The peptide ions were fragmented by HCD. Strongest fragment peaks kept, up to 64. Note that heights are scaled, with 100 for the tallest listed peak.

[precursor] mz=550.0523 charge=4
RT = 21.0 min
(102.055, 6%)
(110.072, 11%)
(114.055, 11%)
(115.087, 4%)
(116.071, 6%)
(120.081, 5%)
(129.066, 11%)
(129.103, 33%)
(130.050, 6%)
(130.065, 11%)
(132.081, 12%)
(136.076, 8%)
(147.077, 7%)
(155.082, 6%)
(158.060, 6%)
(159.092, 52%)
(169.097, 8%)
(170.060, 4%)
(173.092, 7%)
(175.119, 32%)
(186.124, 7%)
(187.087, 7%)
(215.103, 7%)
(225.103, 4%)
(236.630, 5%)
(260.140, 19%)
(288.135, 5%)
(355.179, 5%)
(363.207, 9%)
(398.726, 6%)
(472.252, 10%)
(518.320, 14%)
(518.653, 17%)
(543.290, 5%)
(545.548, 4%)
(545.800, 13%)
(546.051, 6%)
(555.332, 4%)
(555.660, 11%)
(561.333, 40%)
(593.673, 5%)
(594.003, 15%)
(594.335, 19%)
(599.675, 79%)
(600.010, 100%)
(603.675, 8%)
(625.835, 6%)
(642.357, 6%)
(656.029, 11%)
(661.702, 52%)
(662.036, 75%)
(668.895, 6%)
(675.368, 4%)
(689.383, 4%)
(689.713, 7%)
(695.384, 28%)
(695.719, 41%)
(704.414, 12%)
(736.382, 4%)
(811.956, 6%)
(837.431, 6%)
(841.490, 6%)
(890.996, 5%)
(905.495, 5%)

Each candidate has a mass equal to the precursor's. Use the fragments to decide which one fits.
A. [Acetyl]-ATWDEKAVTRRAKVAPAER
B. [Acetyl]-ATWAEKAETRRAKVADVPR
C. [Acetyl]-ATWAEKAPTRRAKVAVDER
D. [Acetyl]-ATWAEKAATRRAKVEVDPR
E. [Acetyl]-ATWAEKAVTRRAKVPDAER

Select A ([Acetyl]-ATWDEKAVTRRAKVAPAER).

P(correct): 0.99
Explained peaks: 175.119 (y1) | 472.252 (y4) | 236.630 (y4++) | 543.290 (y5) | 642.357 (y6) | 841.490 (y8) | 518.320 (y14+++) | 561.333 (y15+++) | 599.675 (y16+++) | 661.702 (y17+++) | 695.384 (y18+++) | 114.055 (b1) | 215.103 (b2) | 668.895 (y12-NH3++) | 704.414 (y13-NH3++) | 545.548 (prec-H2O++++) | 545.800 (prec-NH3++++) | 169.097 (int. AP) | 260.140 (int. TW-CO) | 288.135 (int. TW) | 102.055 (immonium E) | 159.092 (immonium W) | 518.653 (y14+++ M+1) | 546.051 (prec-NH3++++ M+1) | 600.010 (y16+++ M+1) | 662.036 (y17+++ M+1) | 695.719 (y18+++ M+1)